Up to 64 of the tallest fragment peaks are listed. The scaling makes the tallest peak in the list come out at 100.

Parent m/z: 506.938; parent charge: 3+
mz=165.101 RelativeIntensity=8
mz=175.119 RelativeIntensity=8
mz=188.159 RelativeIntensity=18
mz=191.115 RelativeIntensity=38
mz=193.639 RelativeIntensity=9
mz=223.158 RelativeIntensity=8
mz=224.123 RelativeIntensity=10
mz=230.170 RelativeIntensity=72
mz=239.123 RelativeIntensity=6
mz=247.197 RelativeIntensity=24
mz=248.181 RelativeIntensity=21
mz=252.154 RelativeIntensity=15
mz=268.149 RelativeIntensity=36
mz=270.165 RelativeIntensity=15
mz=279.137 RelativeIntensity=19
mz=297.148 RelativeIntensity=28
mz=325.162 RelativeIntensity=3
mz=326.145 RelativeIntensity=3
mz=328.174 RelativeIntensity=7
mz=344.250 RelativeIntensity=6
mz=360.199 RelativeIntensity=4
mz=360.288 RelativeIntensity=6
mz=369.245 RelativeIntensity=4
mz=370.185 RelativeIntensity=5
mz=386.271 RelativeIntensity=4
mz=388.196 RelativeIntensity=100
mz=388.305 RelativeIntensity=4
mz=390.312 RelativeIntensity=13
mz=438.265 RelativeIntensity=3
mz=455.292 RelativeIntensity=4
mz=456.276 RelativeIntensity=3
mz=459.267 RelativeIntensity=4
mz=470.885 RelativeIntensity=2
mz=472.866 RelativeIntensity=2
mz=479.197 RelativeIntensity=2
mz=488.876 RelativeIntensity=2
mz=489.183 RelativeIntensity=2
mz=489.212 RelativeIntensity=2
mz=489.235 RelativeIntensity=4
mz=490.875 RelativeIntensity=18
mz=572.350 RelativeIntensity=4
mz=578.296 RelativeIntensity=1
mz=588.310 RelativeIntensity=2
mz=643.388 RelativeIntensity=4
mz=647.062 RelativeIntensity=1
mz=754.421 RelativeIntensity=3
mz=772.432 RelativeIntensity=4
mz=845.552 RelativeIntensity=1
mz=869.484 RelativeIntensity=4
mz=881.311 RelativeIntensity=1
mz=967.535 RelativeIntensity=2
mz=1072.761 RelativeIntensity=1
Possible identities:
  (+229.16)-RS(+79.97)PPEALVQGR (confidence 0.90)
Molecular formula: C59[13C]4H109N19[15N]O21P; Matched intensity: 22%; Source protein: LIM domain and actin-binding protein 1 (LIMA1, Q9UHB6); Specificity: one end was not made by the enzyme
Ions assigned: 175.119 (y1), 193.639 (b1^2+), 230.170 (cleaved tag), 360.199 (y3), 386.271 (b1), 455.292 (b2-98), 459.267 (y4), 572.350 (y5), 643.388 (y6), 754.421 (y7-18), 772.432 (y7), 869.484 (y8)

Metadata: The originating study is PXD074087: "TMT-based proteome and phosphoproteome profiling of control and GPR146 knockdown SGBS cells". The origin of the sample is Homo sapiens. Recorded for this sample: strain: SGBS; material: preadipocyte cells; extract: TiO2-enriched phosphopeptides; multiplexed conditions: control and GPR146 knockdown, 3 replicates each. For digestion, trypsin was used. Measured on Orbitrap Fusion Lumos (HCD).